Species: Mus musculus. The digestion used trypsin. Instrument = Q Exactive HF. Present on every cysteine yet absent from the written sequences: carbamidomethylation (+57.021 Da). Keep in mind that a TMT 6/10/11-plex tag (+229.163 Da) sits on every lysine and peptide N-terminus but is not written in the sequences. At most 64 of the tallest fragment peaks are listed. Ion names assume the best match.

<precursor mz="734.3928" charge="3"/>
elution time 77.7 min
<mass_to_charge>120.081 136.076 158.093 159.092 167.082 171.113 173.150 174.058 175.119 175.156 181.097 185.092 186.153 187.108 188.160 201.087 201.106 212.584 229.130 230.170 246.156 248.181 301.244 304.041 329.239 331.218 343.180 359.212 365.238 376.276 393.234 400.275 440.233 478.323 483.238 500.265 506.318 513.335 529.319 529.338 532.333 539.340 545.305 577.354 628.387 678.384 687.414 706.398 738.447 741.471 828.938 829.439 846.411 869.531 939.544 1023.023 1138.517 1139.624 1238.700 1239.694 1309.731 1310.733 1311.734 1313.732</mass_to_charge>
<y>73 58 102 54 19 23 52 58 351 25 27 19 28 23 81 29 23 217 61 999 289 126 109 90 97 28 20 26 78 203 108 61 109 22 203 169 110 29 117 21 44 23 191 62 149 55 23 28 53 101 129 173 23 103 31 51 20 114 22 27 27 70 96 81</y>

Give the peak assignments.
{"175.119": "y1 +R", "246.156": "y2 +A", "545.305": "y5 +VAE", "846.411": "y7 +WD", "1138.517": "y9 +YE", "393.234": "b1 +Y", "506.318": "b2 +L", "577.354": "b3 +A", "706.398": "b4 +E", "532.333": "b5 2+ +K", "678.384": "b7 2+ +YE", "828.938": "b9 2+ +WD", "158.093": "y1-NH3", "229.130": "y2-NH3", "365.238": "a1", "478.323": "a2", "136.076": "Y immonium", "159.092": "W immonium", "230.170": "tag ion", "829.439": "b9 2+ M+1"}

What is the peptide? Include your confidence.
YLAEKYEWDVAEAR [0.99]
Further peaks fit a co-eluting peptide: VAEVLQVPPMR, charge 2, m/z 734.43; its peaks: b2 400.275, y4 500.265, b3 529.319, b4 628.387, b5 741.471, b6 869.531, y8 939.544, y10 1139.624